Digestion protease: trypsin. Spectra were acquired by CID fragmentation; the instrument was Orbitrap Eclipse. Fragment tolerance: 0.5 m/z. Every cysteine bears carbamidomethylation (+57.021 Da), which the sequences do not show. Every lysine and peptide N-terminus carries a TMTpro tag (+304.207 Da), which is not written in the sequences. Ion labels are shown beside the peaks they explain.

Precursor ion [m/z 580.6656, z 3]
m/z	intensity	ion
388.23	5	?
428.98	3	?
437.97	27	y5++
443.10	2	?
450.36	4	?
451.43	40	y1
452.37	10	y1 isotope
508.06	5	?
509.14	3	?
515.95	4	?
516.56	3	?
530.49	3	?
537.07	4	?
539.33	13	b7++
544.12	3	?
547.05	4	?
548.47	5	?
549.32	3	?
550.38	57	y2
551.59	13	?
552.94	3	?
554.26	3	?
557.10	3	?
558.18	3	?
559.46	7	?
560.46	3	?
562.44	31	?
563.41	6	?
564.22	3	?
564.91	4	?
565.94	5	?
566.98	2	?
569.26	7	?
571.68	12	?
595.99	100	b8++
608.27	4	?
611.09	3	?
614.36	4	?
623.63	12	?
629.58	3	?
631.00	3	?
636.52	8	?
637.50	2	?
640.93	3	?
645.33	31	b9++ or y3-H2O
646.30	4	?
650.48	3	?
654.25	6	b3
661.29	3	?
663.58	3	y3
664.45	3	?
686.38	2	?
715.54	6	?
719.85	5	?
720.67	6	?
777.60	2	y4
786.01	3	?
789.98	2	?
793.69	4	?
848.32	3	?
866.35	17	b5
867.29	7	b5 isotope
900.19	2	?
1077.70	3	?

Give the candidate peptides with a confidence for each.
- GYEPDPNIVK - 99%

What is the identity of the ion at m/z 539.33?
The signal at m/z 539.33 corresponds to b7++, namely the first 7 residues (GYEPDPN), charge 2+.

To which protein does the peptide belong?
Ornithine transcarbamylase, mitochondrial (Otc, P11725), residues 222 to 231.

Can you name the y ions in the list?
y1, y2, y3, y4 and y5.